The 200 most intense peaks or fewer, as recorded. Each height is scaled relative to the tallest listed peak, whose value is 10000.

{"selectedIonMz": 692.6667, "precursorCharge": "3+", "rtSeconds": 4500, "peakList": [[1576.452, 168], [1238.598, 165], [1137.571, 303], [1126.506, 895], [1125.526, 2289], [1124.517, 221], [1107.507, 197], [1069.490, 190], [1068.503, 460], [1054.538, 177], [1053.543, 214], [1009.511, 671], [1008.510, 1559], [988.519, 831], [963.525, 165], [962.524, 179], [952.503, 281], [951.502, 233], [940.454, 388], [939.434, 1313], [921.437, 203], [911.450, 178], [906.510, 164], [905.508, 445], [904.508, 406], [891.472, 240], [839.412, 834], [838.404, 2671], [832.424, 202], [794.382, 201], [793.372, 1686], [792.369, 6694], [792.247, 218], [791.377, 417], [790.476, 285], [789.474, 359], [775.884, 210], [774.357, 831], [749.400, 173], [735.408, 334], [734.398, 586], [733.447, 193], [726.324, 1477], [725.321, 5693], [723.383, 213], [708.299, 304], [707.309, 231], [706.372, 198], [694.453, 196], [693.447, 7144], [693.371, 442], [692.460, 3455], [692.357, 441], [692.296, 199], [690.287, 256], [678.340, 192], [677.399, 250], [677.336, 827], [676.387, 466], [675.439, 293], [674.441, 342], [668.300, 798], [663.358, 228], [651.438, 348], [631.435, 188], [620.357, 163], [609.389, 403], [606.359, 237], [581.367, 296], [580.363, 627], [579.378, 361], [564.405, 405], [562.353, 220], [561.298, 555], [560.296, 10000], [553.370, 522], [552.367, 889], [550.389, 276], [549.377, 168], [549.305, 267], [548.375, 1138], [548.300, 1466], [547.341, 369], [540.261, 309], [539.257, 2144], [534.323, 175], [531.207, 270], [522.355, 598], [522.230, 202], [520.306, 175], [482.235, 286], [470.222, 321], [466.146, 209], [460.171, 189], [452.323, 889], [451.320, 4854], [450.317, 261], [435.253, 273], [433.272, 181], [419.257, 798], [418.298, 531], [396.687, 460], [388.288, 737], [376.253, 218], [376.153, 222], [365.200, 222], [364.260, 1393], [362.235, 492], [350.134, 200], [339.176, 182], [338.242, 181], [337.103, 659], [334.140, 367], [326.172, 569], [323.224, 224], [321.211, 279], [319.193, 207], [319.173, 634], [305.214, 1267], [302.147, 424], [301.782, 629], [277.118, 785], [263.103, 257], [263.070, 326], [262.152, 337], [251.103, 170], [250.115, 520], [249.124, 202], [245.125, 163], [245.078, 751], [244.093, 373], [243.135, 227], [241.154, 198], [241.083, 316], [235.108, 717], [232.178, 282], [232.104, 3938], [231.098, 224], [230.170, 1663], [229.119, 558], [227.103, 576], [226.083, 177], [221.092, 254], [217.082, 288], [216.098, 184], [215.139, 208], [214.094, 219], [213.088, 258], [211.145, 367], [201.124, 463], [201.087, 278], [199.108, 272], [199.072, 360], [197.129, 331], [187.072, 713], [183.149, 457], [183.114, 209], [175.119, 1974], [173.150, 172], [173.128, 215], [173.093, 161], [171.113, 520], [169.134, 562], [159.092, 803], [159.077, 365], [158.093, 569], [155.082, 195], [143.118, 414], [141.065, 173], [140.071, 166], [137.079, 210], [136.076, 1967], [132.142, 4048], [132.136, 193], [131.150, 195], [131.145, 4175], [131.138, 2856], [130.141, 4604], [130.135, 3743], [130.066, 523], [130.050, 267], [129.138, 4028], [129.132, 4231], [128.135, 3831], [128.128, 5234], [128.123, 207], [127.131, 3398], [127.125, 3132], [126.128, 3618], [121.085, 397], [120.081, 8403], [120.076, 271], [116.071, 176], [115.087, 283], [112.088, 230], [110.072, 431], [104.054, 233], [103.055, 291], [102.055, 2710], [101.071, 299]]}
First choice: [TMTpro]-GGEEDFEGLLGEGYGSR [99%]
Molecular formula: C83[13C]7H135N21[15N]2O33 | Precursor error: +0.7 ppm | Order taken from the database: G8-L9
Assignments:
| m/z | ion |
|---|---|
| 175.119 | y1 |
| 262.152 | y2 |
| 319.173 | y3 |
| 482.235 | y4 |
| 539.257 | y5 |
| 668.300 | y6 |
| 725.321 | y7 |
| 838.404 | y8 |
| 1008.510 | y10 |
| 362.235 | b1 |
| 419.257 | b2 |
| 548.300 | b3 |
| 677.336 | b4 |
| 792.369 | b5 |
| 939.434 | b6 |
| 158.093 | y1-NH3 |
| 245.125 | y2-NH3 |
| 302.147 | y3-NH3 |
| 522.230 | y5-NH3 |
| 707.309 | y7-H2O |
| 708.299 | y7-NH3 |
| 774.357 | b5-H2O |
| 520.306 | a3 |
| 143.118 | internal-GL-CO |
| 159.077 | internal-GE-CO |
| 171.113 | internal-GL |
| 187.072 | internal-GE |
| 217.082 | internal-ED-CO |
| 221.092 | internal-GY |
| 226.083 | internal-GEG-H2O |
| 235.108 | internal-DF-CO |
| 244.093 | internal-GEG |
| 245.078 | internal-ED |
| 249.124 | internal-FE-CO |
| 263.103 | internal-DF |
| 277.118 | internal-FE |
| 334.140 | internal-FEG |
| 350.134 | internal-EGY |
| 102.055 | imm. E |
| 112.088 | imm. R-NH3 |
| 120.081 | imm. F |
| 136.076 | imm. Y |
| 305.214 | intact tag |
| 126.128 | reporter ion |
| 127.125 | reporter ion |
| 127.131 | reporter ion |
| 128.123 | reporter ion |
| 128.128 | reporter ion |
| 128.135 | reporter ion |
| 129.132 | reporter ion |
| 129.138 | reporter ion |
| 130.135 | reporter ion |
| 130.141 | reporter ion |
| 131.138 | reporter ion |
| 131.145 | reporter ion |
| 131.150 | reporter ion |
| 132.136 | reporter ion |
| 132.142 | reporter ion |
| 121.085 | imm. F 13C |
| 137.079 | imm. Y 13C |
| 540.261 | y5 13C |
| 549.305 | b3 13C |
| 678.340 | b4 13C |
| 726.324 | y7 13C |
| 793.372 | b5 13C |
| 794.382 | b5 13C2 |
| 839.412 | y8 13C |
| 1009.511 | y10 13C |

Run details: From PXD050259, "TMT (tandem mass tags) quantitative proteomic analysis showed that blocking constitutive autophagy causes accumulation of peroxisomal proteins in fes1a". Material from Arabidopsis thaliana was analysed. Sample details: material: seedlings; medium: MS solid medium. The peptides come from proteins digested with trypsin. MS/MS on Q Exactive HF, fragmentation by HCD.